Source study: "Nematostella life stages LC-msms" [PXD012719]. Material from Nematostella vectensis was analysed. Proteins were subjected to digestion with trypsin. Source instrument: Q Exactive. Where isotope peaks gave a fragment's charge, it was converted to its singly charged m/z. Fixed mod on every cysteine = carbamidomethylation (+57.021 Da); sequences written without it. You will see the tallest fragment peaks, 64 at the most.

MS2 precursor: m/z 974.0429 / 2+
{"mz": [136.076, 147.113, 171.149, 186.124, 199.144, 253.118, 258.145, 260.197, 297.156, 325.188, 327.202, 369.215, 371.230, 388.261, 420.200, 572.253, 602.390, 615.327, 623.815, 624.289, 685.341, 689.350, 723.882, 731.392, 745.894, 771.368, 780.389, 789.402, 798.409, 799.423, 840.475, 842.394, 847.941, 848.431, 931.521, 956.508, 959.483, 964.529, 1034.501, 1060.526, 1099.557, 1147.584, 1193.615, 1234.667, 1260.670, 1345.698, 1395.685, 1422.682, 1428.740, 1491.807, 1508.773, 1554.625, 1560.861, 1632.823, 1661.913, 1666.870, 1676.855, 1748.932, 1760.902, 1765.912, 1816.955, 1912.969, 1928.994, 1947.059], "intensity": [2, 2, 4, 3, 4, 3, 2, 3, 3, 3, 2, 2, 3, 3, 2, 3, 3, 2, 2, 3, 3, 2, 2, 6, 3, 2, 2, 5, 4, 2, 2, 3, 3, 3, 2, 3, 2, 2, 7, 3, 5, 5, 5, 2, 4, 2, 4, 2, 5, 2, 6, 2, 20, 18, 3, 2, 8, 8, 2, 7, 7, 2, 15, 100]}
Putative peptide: VVSTPTKDAAEFVTIQLK
Est. probability: 99%
Modified residues: none; Molecular formula: C88H147N21O28; Mass error: -0.6 ppm; Intensity explained: 22%; Bonds covered: 11 of 17; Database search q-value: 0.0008; Source protein: Vitellogenin (NEMVEDRAFT_v1g205229, A7S177); Protein positions: 1108-1125; Organism: Nematostella vectensis; Peptide ends: one end was not made by the enzyme
Identified fragments:
- y1, 147.11
- y2, 260.20
- y3, 388.26
- y5, 602.39
- y11, 1234.67
- y14, 1560.86
- y15, 1661.91
- y16, 1748.93
- b2, 199.14
- b11, 1099.56
- b12^2, 623.82
- b13, 1345.70
- b14^2, 723.88
- y3-NH3, 371.23
- b4-H2O, 369.22
- b14-H2O, 1428.74
- a2, 171.15
- int(PTK), 327.20